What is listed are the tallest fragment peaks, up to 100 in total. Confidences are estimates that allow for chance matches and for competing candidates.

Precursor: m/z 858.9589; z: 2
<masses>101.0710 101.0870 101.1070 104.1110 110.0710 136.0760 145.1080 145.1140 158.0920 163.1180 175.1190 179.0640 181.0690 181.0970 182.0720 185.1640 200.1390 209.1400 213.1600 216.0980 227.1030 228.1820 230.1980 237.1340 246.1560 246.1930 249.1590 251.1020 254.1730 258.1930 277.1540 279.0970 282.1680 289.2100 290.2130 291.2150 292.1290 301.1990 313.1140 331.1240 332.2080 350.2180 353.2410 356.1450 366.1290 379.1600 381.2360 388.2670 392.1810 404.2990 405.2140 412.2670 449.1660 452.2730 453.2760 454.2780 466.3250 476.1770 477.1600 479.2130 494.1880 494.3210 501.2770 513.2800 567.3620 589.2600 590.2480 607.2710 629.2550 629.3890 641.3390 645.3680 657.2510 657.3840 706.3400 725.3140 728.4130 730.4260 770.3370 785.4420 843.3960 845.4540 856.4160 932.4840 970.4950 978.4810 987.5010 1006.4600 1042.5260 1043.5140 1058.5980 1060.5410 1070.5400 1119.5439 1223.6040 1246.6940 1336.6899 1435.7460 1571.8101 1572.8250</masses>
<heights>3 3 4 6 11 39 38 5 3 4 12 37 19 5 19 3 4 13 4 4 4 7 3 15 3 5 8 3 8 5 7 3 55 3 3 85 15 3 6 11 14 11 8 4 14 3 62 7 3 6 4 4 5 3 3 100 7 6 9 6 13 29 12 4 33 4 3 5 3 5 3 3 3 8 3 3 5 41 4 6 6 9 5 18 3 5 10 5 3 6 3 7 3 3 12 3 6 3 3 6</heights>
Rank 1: [+144.1021]-HVIYQSDYLYK[+144.1021] (99%)
Calculated mass: 1715.9126 Da
Precursor mass error: -5.5 ppm
Backbone bonds with an ion: 10 of 10
Taxon: Mus musculus
Measured neutral mass: 1715.903 Da
Residues whose order the peaks leave open: none
Ions assigned: 454.2780 [y(2)+], 291.2150 [y(1)+], 381.2360 [b(2)+], 282.1680 [b(1)+], 730.4260 [y(4)+], 136.0760 [imm Y], 145.1080 [whole tag], 567.3620 [y(3)+], 494.3210 [b(3)+], 932.4840 [y(6)+], 292.1290 [int YQ], 366.1290 [int SDY], 494.1880 [int YQSD], 1223.6040 [y(8)+], 110.0710 [imm H], 331.1240 [int QSD], 987.5010 [b(7)+], 845.4540 [y(5)+], 657.3840 [b(4)+], 249.1590 [int IY-CO], 353.2410 [a(2)+], 254.1730 [a(1)+], 1060.5410 [y(7)+], 466.3250 [a(3)+], 277.1540 [int IY], 1043.5140 [y(7)-NH3+], 1336.6899 [y(9)+], 479.2130 [int SDYL], 785.4420 [b(5)+], 313.1140 [int QSD-H2O], 629.3890 [a(4)+], 213.1600 [int VI], 216.0980 [int QS], 405.2140 [int IYQ], 251.1020 [int DY-CO], 1042.5260 [y(7)-H2O+], 101.0710 [imm Q], 185.1640 [int VI-CO], 379.1600 [int YQS], 279.0970 [int DY], 1435.7460 [y(10)+], 392.1810 [int DYL]

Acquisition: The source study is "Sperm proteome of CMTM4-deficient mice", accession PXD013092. Organism(s): Mus musculus. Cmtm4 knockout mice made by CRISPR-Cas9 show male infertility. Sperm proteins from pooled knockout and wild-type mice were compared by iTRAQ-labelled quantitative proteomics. Recorded for this sample: material: sperm; itraq mix: Cmtm4 knockout and wild type. Proteolytic enzyme: trypsin. Acquisition instrument: Q Exactive.